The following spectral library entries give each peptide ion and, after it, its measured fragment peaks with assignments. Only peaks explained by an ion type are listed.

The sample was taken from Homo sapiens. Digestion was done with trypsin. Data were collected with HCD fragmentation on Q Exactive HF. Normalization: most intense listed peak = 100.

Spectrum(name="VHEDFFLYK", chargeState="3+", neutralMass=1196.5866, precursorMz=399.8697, mz_array=[110.0717,120.0811,129.1025,130.0865,136.0759,147.1127,237.1345,267.1101,310.1761,364.1252,366.1775,382.1357,423.2607,481.2042,529.2046,570.3299,600.2766,628.2739], intensity_array=[15.6,100.0,13.8,13.6,16.2,16.6,15.0,2.2,21.4,2.1,2.1,10.5,10.5,17.4,1.7,2.3,2.7,5.6], ann=["immonium H","immonium F","y1-H2O","y1-NH3","immonium Y","y1","b2","int HE","y2","int HED-H2O","b3","int HED","y3","b4","int HEDF","y4","a5","b5"])
P(correct): 99%